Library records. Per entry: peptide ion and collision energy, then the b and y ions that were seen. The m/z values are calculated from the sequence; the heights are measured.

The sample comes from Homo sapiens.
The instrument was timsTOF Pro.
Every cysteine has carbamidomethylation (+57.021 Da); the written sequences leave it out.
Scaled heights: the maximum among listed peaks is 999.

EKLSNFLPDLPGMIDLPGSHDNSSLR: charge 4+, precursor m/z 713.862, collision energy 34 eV
462.267 | 537 y4
486.728 | 999 y9²⁺
522.772 | 747 b9²⁺
535.255 | 949 y10²⁺
572.304 | 470 b5
576.310 | 722 y5
579.314 | 957 b10²⁺
591.797 | 940 y11²⁺
649.310 | 579 y12²⁺
656.351 | 697 b12²⁺
691.337 | 814 y6
705.852 | 697 y13²⁺
719.372 | 873 b6
721.871 | 890 b13²⁺
771.372 | 655 y14²⁺
799.883 | 554 y15²⁺
828.396 | 302 y7
832.456 | 562 b7
848.410 | 604 y16²⁺
904.952 | 915 y17²⁺
915.428 | 386 y8
972.449 | 537 y9
1010.991 | 747 y19²⁺
1013.022 | 621 b19²⁺
1044.536 | 428 b9
1069.502 | 890 y10
1157.620 | 218 b10
1182.586 | 403 y11
1297.613 | 529 y12

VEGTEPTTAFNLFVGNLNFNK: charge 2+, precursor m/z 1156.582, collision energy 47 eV
387.187 | 516 b4
408.224 | 663 y3
516.230 | 663 b5
522.267 | 999 y4
613.283 | 606 b6
635.351 | 410 y5
714.330 | 450 b7
749.394 | 279 y6
806.416 | 450 y7
815.378 | 540 b8
886.415 | 614 b9
905.484 | 581 y8
1033.484 | 770 b10
1052.552 | 336 y9
1147.527 | 647 b11
1165.636 | 590 y10
1260.611 | 426 b12
1279.679 | 336 y11
1426.748 | 729 y12

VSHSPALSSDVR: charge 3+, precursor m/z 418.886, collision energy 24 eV
274.187 | 870 y2
389.214 | 795 y3
390.206 | 215 b8²⁺
411.199 | 687 b4
476.246 | 730 y4
508.251 | 612 b5
563.278 | 849 y5
579.289 | 494 b6
676.362 | 430 y6
692.373 | 999 b7
747.400 | 430 y7
844.452 | 97 y8

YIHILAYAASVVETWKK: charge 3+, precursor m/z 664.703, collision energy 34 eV
275.208 | 564 y2
277.155 | 325 b2
356.213 | 86 b6²⁺
395.727 | 837 y6²⁺
414.214 | 669 b3
461.287 | 382 y3
488.777 | 440 y8²⁺
508.782 | 210 b9²⁺
524.295 | 550 y9²⁺
527.298 | 311 b4
552.298 | 416 b10²⁺
562.335 | 339 y4
640.382 | 722 b5
641.346 | 249 y11²⁺
691.377 | 659 y5
711.419 | 999 b6
733.406 | 277 y13²⁺
789.948 | 301 y14²⁺
790.446 | 746 y6
858.478 | 263 y15²⁺
874.482 | 158 b7
889.514 | 215 y7
945.519 | 205 b8
976.546 | 229 y8
1016.556 | 229 b9
1047.583 | 191 y9
1103.588 | 378 b10

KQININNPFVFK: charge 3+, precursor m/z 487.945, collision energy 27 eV
294.181 | 515 y2
370.245 | 289 b3
393.250 | 352 y3
413.233 | 999 b7²⁺
461.759 | 520 b8²⁺
484.288 | 447 b4
535.293 | 268 b9²⁺
540.318 | 137 y4
597.372 | 757 b5
637.371 | 899 y5
711.415 | 458 b6
751.414 | 310 y6
825.458 | 825 b7
865.457 | 294 y7
1069.579 | 100 b9

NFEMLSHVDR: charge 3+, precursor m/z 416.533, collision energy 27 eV
262.119 | 230 b2
307.156 | 349 y5²⁺
363.698 | 387 y6²⁺
389.214 | 527 y3
391.161 | 272 b3
429.219 | 451 y7²⁺
526.273 | 310 y4
613.305 | 999 y5
726.389 | 548 y6
857.430 | 446 y7
986.472 | 332 y8

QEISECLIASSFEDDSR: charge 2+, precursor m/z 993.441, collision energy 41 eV
258.108 | 898 b2
262.151 | 679 y2
377.178 | 999 y3
458.225 | 437 b4
768.316 | 70 y6
855.348 | 398 y7
860.382 | 492 b7
942.380 | 476 y8
973.466 | 492 b8
1013.417 | 983 y9
1126.501 | 164 y10

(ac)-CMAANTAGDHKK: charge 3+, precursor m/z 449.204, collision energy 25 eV
378.704 | 690 y7²⁺
471.244 | 226 y9²⁺
527.294 | 797 y4
572.282 | 880 y11²⁺
584.315 | 666 y5
655.352 | 999 y6
756.400 | 630 y7

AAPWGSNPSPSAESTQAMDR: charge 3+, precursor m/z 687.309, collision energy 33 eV
483.235 | 975 b5
492.223 | 915 y4
596.767 | 686 y11²⁺
620.282 | 999 y5
684.310 | 590 b7
808.362 | 638 y7

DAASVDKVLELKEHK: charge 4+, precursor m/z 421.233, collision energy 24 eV
413.214 | 500 y3
619.859 | 999 y10²⁺
654.393 | 558 y5
748.428 | 927 y13²⁺
783.436 | 138 y6
896.520 | 340 y7
995.588 | 528 y8

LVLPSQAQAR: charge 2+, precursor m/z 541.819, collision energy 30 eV
213.160 | 498 b2
374.215 | 235 y3
445.252 | 192 y4
573.310 | 161 y5
660.342 | 447 y6
709.424 | 30 b7
757.395 | 999 y7
870.479 | 548 y8
908.520 | 34 b9
969.548 | 161 y9